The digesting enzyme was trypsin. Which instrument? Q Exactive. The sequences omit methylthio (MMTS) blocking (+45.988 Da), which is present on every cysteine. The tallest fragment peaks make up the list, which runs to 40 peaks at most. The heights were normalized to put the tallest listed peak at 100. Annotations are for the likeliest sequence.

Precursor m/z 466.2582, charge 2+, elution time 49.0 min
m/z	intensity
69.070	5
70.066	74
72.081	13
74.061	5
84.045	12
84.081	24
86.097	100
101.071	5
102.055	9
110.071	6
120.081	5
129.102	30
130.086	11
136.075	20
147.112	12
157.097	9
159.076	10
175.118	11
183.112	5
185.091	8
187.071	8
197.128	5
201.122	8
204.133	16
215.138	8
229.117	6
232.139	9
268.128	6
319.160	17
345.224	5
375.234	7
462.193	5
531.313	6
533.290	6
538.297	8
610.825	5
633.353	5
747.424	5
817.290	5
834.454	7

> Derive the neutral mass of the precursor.
930.502 Da; that is (m/z − 1.00728) times 2.

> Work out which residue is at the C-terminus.
Lysine [K].

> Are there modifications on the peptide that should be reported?
Yes. On the peptide: deamidation on N7.

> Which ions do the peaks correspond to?
y1 = 147.112, y2 = 204.133, y3 = 319.160, y5 = 533.290, y7 = 747.424, y8 = 834.454, b2 = 185.091, y1-H2O = 129.102, y1-NH3 = 130.086, b3-H2O = 268.128, a2 = 157.097, int TL-H2O = 197.128, int IN[Deamidated]-CO = 201.122, int TL = 215.138, int IN[Deamidated] = 229.117, immonium P = 70.066, immonium T = 74.061, immonium K-NH3 = 84.081, immonium L/I = 86.097

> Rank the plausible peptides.
PSTLTIN[Deamidated]GK
ID confidence: 0.99

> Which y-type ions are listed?
y1, y2, y3, y5, y7 and y8.

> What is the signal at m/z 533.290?
Ion: y5. m/z: 533.290. Corresponds to the last 5 residues (TINGK), charge 1+.

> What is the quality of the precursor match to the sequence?
The error is -0.4 ppm relative to the theoretical m/z of 466.2584.

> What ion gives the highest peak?
mz=86.097; ion=immonium L/I; description=the immonium ion of leucine or isoleucine